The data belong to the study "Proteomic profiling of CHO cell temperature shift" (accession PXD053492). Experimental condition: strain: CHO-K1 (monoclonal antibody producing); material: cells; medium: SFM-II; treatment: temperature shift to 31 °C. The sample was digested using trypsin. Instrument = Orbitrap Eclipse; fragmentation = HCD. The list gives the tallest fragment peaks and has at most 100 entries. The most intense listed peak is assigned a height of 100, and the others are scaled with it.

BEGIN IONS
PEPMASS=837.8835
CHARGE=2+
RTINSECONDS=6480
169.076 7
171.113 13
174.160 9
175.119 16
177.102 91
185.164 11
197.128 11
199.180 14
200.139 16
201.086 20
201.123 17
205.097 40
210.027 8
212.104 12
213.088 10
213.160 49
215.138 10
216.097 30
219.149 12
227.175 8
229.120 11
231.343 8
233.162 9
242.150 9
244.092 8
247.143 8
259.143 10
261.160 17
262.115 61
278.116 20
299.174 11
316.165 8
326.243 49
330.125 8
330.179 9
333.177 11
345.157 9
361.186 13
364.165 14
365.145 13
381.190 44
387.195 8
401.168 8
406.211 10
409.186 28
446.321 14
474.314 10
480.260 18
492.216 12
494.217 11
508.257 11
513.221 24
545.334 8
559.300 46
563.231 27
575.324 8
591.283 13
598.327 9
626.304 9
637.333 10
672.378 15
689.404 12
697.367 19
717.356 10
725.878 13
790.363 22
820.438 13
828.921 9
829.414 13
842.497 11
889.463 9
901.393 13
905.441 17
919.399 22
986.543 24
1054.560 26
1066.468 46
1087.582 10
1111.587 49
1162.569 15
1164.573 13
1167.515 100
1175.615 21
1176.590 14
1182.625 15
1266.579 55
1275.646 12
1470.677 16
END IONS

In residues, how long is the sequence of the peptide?
15 residues long.

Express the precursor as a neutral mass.
Mass (neutral) 1673.752 Da, computed as (m/z − 1.00728) × 2.

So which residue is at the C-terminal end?
Aspartate (D)

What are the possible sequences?
GFGFVTFENIDDAKD
Conf.: very strong

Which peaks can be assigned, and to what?
177.102 a2, 205.097 b2, 262.115 b3, 333.177 y3, 381.190 a4, 409.186 b4, 480.260 a5, 508.257 b5, 563.231 y5, 790.363 y7, 901.393 y8-H2O, 919.399 y8, 1066.468 y9, 1167.515 y10, 1266.579 y11, 1470.677 y13

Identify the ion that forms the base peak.
You are looking at y10 at m/z 1167.515, which corresponds to the last 10 residues (TFENIDDAKD), charge 1+.